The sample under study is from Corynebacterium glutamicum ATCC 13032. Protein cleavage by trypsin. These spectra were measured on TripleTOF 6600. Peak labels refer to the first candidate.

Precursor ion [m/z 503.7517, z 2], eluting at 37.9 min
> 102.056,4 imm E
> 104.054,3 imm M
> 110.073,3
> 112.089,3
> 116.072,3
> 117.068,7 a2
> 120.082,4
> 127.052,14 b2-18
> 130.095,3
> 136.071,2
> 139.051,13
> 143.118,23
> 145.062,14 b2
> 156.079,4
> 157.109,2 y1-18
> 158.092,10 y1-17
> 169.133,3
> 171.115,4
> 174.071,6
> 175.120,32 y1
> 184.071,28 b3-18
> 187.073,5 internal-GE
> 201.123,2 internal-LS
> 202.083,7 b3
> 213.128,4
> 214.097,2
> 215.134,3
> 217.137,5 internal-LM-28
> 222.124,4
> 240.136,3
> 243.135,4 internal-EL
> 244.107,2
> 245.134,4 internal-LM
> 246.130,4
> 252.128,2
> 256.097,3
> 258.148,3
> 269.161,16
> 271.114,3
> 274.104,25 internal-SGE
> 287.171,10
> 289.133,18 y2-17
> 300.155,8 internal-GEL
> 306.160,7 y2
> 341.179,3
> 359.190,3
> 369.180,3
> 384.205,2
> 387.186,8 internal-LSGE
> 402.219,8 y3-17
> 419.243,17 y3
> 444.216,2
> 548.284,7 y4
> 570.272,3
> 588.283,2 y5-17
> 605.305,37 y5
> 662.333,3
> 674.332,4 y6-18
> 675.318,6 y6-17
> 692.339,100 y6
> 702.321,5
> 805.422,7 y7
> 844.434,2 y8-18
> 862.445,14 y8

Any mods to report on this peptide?
None.

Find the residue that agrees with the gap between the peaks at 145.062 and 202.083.
The residue matching the gap of 57.021 is glycine (G), residue mass 57.021.

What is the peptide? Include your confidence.
GSGLSGELMR
How sure: 99%
Lower-ranked matches: -

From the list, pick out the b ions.
b2 and b3.

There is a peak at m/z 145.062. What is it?
m/z 145.062 is assigned as b2, that is, the first 2 residues (GS), charge 1+.

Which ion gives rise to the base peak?
That peak, m/z 692.339, is y6: the last 6 residues (SGELMR), charge 1+.